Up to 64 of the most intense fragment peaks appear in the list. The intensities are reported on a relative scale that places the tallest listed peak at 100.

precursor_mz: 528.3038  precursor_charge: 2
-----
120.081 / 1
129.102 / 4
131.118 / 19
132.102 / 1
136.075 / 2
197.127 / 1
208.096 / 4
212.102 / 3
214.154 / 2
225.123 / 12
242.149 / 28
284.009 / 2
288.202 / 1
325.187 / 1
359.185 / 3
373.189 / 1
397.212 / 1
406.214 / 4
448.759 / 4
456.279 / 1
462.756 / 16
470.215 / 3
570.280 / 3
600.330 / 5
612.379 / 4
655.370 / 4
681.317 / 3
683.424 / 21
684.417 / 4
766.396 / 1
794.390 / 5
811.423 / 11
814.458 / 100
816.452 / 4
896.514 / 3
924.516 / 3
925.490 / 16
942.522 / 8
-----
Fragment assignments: {"132.102": "y1", "456.279": "y4", "612.379": "y5", "683.424": "y6", "814.458": "y7", "942.522": "y8", "242.149": "b2", "373.189": "b3", "600.330": "b5", "811.423": "b7", "406.214": "b7²⁺", "924.516": "b8", "462.756": "b8²⁺", "925.490": "y8-NH3", "225.123": "b2-NH3", "794.390": "b7-NH3", "397.212": "b7-H2O²⁺", "214.154": "a2", "896.514": "a8", "212.102": "PN internal", "325.187": "PNI internal", "359.185": "MAR internal"}
Match: LQMARPNIL
Certainty: 99%
Other contenders: none
Molecular formula: C46H82N14O12S
Calculated monoisotopic mass: 1054.5957 Da
Intensity explained: 80%
Backbone bonds with an ion: 7 of 8
Source protein: Oncostatin-M (OSM, P13725)
Organism: Homo sapiens
Precursor neutral mass: 1054.593 Da

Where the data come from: Species of origin: Homo sapiens. Fragmentation by HCD.